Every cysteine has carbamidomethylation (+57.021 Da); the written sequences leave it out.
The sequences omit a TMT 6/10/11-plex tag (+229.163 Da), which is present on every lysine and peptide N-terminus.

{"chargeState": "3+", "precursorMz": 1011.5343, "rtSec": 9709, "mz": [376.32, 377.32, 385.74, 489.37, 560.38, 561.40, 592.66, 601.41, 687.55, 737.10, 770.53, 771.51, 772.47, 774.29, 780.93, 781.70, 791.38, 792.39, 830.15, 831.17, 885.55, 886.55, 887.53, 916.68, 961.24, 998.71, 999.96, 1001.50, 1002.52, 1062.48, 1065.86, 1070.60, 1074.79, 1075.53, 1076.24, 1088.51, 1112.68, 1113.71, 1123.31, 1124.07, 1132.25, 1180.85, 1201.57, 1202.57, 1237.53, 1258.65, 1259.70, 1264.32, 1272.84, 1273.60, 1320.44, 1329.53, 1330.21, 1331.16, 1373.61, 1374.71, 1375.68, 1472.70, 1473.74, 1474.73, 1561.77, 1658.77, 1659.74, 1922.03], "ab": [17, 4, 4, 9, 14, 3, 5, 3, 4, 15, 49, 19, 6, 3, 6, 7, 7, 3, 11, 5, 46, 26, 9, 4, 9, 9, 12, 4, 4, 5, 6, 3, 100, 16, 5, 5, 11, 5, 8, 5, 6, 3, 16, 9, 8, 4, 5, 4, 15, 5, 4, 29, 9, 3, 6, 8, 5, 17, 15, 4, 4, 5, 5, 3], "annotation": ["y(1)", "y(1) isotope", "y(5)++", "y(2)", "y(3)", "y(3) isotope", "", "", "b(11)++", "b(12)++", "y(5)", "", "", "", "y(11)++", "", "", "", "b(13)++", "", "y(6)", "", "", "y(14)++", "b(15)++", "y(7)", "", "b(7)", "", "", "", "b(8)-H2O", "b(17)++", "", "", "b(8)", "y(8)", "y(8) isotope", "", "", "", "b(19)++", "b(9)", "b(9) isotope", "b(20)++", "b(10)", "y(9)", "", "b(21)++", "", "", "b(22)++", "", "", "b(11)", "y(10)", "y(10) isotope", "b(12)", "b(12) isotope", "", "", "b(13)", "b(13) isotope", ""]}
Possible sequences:
  IEDALDDSIGDVWDFNLDPIALK: almost certain, 99%
Calculated mass: 3031.5796 Da
Precursor mass error: +0.5 ppm
Observed mass: 3031.581 Da

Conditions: Sample origin: Homo sapiens. For digestion, trypsin was used. Spectra were acquired by CID fragmentation; the instrument was Orbitrap Fusion Lumos. Fragment m/z values are accurate only to about 0.5.